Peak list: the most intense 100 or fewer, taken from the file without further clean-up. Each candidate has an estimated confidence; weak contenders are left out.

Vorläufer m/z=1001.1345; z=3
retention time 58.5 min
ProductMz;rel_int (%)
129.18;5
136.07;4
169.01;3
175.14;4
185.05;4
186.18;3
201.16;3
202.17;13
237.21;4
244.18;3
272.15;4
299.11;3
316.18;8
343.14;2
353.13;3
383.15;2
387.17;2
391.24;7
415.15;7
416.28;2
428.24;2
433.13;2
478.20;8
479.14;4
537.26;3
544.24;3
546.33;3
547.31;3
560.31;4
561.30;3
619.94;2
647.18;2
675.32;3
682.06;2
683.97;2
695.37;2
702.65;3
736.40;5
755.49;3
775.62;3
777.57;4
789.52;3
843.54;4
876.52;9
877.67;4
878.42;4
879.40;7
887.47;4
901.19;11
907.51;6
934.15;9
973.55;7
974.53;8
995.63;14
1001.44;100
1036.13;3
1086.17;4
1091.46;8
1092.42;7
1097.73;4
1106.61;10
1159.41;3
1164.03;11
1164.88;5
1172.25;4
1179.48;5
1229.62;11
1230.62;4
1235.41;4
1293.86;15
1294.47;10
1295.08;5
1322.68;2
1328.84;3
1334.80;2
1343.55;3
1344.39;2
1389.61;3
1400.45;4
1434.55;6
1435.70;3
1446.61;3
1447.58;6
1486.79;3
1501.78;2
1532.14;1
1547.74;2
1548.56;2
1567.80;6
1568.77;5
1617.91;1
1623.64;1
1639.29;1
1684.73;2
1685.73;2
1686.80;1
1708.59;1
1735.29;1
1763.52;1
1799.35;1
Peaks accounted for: 175.14 [y1] | 185.05 [b2-NH3] | 202.17 [b2] | 299.11 [b3-NH3] | 316.18 [b3] | 387.17 [a4] | 415.15 [b4] | 416.28 [b4 13C] | 478.20 [y4] | 544.24 [b5] | 546.33 [y10^2] | 675.32 [b6] | 843.54 [y16^2] | 879.40 [y8] | 907.51 [y17^2] | 934.15 [y25^3] | 1091.46 [y10] | 1092.42 [y10 13C] | 1097.73 [y20-H2O^2] | 1106.61 [y20^2] | 1164.03 [y21^2] | 1229.62 [y22^2] | 1293.86 [y23^2] | 1334.80 [y24-H2O^2] | 1343.55 [y24^2] | 1447.58 [y14] | 1708.59 [b15]
Ranking:
- SNNVEMDWVLKHTGPN(deam)SPDTANDGFVR	less likely, 35%
Observed mass: 3000.382 Da

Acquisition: Digestion protease: trypsin. Peptides were fragmented with HCD and the spectra were recorded on Orbitrap Fusion. Fragment tolerance: 0.5 m/z.